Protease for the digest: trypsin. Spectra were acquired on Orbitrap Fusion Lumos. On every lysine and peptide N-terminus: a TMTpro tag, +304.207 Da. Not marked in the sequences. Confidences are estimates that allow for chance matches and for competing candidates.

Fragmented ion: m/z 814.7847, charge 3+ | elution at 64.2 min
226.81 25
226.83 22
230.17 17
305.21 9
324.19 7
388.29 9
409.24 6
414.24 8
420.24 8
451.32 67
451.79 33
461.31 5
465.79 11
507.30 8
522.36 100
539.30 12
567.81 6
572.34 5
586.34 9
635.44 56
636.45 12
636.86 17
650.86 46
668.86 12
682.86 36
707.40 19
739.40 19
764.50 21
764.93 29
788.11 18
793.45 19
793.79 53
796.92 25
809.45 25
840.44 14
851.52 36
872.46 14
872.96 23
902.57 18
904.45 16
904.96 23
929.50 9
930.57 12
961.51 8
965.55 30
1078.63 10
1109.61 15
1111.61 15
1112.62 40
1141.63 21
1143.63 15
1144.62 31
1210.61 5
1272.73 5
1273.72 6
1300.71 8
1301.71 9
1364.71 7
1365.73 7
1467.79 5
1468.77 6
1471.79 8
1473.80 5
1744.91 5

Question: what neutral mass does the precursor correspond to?
With 1.00728 as the proton mass, (m/z − 1.00728) × 3 = 2441.332 Da.

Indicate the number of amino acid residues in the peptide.
A total of 17 residues.

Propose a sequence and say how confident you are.
RGELGIM[+15.9949]GTELNSELAK (high)

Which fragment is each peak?
whole tag at 305.21; b3²⁺ at 324.19; b5²⁺ at 409.24; y1 at 451.32; b1 at 461.31; b6²⁺ at 465.79; y2 at 522.36; b7²⁺ at 539.30; b8²⁺ at 567.81; y3 at 635.44; b10²⁺ at 682.86; b11²⁺ at 739.40; p-CH4SO³⁺ at 793.45; y5 at 851.52; a6 at 902.57; b14²⁺ at 904.45; b14²⁺ iso1 at 904.96; b6 at 930.57; y6 at 965.55; y7 at 1078.63; b10-CH4SO at 1300.71; b10-CH4SO iso1 at 1301.71; b10 at 1364.71; b10 iso1 at 1365.73